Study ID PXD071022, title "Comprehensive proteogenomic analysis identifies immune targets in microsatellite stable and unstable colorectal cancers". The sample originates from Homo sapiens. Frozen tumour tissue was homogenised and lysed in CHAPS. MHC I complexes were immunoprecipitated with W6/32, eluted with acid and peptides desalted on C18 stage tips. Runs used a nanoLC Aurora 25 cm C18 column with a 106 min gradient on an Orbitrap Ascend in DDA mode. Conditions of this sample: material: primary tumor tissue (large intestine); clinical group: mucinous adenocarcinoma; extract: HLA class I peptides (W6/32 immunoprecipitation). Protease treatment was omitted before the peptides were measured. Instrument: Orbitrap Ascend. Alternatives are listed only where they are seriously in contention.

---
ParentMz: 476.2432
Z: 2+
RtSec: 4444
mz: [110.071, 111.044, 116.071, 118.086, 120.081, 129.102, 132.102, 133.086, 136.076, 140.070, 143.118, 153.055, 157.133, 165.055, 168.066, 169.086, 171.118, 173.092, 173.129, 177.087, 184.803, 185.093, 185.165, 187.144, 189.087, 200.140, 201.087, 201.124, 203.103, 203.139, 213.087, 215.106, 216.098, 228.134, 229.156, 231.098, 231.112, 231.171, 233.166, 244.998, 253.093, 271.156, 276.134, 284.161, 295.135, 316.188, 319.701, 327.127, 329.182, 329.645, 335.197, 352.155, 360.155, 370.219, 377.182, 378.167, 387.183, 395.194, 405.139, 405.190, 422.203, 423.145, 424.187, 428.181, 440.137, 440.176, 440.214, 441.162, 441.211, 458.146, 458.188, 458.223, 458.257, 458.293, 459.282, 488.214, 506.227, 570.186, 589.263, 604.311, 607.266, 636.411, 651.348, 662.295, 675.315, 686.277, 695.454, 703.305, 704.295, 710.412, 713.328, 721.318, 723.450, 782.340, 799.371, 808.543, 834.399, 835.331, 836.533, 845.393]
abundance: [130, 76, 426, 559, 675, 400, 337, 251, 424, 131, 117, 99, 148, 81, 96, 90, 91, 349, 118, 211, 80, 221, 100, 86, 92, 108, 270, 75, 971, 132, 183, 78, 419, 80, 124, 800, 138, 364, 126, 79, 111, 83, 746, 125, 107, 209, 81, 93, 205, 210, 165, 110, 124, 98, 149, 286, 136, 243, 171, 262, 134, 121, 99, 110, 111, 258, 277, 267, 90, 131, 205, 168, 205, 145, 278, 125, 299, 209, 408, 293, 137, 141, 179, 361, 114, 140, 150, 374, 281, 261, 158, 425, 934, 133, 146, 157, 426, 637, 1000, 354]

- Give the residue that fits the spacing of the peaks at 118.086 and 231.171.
  Gap of 113.085 observed, consistent with residue mass 113.084 for leucine or isoleucine (L/I).

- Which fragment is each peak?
  y1 +V 118.086
y2 +L 231.171
b2 +TE 231.098
b3 +F 378.167
b4 +Q 506.227
b6 +TN 721.318
b7 +L 834.399
b2-H2O 213.087
b3-H2O 360.155
b4-H2O 488.214
b5-H2O 589.263
b6-H2O 703.305
b6-NH3 704.295
a2 203.103
TNL internal 329.182
FQT internal 377.182
imm(F) 120.081

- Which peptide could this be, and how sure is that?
  TEFQTNLV (99%)

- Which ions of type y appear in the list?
  y1 and y2.

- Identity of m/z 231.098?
  The ion at m/z 231.098 is b2, corresponding to the first 2 residues (TE), charge 1+.

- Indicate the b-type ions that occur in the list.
  b2, b3, b4, b6 and b7.

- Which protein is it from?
  Tubulin alpha-1A chain (TUBA1A, Q71U36), residues 253 to 260; the same sequence is also encoded elsewhere (other genes: 7).